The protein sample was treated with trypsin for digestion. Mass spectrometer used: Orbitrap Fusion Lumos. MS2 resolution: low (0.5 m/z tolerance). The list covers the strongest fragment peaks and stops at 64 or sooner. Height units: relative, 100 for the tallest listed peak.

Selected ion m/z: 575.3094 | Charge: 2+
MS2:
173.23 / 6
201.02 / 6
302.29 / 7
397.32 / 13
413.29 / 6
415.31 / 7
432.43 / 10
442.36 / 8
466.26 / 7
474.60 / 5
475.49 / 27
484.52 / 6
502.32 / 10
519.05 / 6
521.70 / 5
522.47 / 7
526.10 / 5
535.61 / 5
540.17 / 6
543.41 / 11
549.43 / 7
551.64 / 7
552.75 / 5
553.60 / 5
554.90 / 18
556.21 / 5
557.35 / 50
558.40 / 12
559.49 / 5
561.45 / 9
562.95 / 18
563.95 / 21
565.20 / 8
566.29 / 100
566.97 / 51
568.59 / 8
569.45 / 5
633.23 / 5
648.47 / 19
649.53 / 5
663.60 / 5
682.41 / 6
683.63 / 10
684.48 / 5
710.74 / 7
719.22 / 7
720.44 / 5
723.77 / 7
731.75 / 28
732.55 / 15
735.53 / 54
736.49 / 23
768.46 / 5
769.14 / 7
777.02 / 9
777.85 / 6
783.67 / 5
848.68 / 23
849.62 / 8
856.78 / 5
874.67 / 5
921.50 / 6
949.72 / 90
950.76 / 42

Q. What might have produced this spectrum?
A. TVTISSEGVTR, confident, 99%

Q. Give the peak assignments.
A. {"173.23": "a2", "302.29": "b3", "397.32": "b4-H2O", "432.43": "y4", "475.49": "y9^2", "484.52": "b5-H2O", "502.32": "b5", "543.41": "y5-H2O", "561.45": "y5", "566.29": "parent-H2O^2", "648.47": "y6", "649.53": "y6 isotope", "735.53": "y7", "736.49": "y7 isotope", "848.68": "y8", "849.62": "y8 isotope", "874.67": "b9", "949.72": "y9", "950.76": "y9 isotope"}